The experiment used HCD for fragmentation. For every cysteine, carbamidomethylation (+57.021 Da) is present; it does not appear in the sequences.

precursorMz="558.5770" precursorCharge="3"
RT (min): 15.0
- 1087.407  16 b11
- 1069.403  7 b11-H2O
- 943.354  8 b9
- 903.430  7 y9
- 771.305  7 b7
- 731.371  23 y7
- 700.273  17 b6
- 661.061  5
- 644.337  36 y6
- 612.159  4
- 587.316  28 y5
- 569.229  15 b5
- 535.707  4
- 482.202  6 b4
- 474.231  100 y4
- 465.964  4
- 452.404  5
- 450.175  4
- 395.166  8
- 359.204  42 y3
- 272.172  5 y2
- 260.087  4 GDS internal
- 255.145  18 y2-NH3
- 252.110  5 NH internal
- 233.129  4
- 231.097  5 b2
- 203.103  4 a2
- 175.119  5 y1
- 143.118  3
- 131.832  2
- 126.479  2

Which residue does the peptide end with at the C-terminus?
Arginine (R).

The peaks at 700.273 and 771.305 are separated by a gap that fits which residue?
The separation is 71.032, consistent with alanine (A) at residue mass 71.037.

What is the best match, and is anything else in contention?
TENHSMAGDSGIDSPR
Confidence: 0.99

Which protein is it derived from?
Storkhead-box protein 1 (STOX1, Q6ZVD7), residues 926 to 941.